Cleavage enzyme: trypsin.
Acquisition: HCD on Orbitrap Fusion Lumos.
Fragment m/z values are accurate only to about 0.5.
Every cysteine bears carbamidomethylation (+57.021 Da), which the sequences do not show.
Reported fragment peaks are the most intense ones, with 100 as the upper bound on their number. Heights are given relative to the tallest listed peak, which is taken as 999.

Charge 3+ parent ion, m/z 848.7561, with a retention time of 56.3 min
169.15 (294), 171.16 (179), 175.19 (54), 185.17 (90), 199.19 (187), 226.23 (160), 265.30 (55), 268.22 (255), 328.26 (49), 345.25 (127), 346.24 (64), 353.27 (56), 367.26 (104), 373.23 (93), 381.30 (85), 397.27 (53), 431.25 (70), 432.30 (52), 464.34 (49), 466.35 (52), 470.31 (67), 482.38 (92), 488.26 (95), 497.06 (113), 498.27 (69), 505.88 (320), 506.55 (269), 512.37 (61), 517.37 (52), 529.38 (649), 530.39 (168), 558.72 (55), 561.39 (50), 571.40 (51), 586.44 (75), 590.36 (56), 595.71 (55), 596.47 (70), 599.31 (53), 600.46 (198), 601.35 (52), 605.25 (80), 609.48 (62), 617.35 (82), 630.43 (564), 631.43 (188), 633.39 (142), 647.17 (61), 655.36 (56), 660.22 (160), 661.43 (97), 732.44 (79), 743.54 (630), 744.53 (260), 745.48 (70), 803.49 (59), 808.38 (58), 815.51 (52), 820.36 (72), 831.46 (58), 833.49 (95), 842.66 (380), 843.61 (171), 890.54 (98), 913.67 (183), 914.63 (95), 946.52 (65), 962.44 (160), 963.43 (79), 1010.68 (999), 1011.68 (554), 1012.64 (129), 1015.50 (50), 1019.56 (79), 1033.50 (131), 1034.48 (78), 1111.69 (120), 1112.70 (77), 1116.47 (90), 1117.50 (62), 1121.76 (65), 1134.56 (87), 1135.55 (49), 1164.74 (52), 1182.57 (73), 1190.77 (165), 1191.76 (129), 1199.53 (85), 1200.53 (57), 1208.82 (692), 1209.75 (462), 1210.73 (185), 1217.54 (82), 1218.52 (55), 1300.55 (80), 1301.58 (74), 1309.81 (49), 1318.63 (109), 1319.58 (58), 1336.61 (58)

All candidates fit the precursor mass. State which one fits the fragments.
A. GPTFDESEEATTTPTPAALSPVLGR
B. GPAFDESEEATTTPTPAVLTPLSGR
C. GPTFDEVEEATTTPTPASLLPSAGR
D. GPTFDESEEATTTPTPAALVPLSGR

Option B.

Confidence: very strong, 98%
Annotated peaks: {"y1": 175.19, "b3": 226.23, "y5^2+": 265.30, "a4": 345.25, "b4": 373.23, "b5-18": 470.31, "b5": 488.26, "y10^2+": 505.88, "y5-17": 512.37, "y5": 529.38, "y5 isotope": 530.39, "b6-18": 599.31, "b6": 617.35, "y6": 630.43, "y6 isotope": 631.43, "y7": 743.54, "y7 isotope": 744.53, "b8-18": 815.51, "b8": 833.49, "y8": 842.66, "y8 isotope": 843.61, "y9": 913.67, "y9 isotope": 914.63, "b9": 962.44, "b9 isotope": 963.43, "y10": 1010.68, "y10 isotope": 1011.68, "b10-18": 1015.50, "b10": 1033.50, "b10 isotope": 1034.48, "y11": 1111.69, "y11 isotope": 1112.70, "b11-18": 1116.47, "b11-18 isotope": 1117.50, "b11": 1134.56, "b11 isotope": 1135.55, "y12-18": 1190.77, "y12-18 isotope": 1191.76, "y12": 1208.82, "y12 isotope": 1209.75, "b12-18": 1217.54, "b12-18 isotope": 1218.52, "y13": 1309.81, "b13-18": 1318.63, "b13-18 isotope": 1319.58, "b13": 1336.61}